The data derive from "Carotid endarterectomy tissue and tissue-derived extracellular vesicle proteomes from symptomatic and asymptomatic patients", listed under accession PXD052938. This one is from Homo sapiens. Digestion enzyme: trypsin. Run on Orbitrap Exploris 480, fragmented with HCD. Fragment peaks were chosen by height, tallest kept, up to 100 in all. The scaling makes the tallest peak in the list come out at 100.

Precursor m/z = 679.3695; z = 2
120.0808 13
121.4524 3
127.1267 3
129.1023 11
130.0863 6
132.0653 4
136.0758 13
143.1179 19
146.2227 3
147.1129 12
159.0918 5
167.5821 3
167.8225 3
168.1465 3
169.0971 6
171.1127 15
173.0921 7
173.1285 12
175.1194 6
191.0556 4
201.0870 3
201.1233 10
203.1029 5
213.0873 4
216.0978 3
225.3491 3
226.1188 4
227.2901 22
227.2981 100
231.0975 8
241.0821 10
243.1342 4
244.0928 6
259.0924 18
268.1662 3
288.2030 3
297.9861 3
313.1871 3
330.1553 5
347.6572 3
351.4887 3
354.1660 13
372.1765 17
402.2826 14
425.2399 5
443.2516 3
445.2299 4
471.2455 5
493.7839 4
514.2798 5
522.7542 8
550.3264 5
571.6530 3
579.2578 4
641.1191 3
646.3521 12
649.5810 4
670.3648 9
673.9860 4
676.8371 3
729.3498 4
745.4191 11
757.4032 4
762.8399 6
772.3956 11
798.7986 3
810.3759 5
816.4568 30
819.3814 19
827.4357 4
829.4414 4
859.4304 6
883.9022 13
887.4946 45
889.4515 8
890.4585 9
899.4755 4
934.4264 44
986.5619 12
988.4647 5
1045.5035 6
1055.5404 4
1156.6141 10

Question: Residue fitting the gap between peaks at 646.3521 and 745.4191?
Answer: A difference of 99.0670 is observed; it matches valine (V), residue mass 99.0684.

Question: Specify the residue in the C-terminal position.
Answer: K (lysine).

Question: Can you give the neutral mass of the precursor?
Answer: Computed: 1356.724 Da. Method: (m/z − 1.00728) × 2.

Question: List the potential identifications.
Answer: {"EELVAAVEDVRK": 0.99}

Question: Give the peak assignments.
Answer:
129.1023  y1-H2O
130.0863  y1-NH3
147.1129  y1
231.0975  a2
241.0821  b2-H2O
259.0924  b2
354.1660  b3-H2O
372.1765  b3
402.2826  y3
443.2516  a4
471.2455  b4
493.7839  y9++
550.3264  y10++
646.3521  y5
670.3648  precursor-H2O++
745.4191  y6
816.4568  y7
887.4946  y8
986.5619  y9

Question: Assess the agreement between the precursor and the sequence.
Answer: Error -0.3 ppm vs. calculated m/z 679.3697.

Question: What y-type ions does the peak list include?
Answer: y1, y3, y5, y6, y7, y8, y9 and y10.

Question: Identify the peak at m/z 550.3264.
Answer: The identity of the m/z 550.3264 peak is y10++: the last 10 residues (LVAAVEDVRK), charge 2+.

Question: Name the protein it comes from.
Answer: Catenin alpha-1 (CTNNA1, P35221), residues 88 to 99; it is shared, with other genes numbering 1.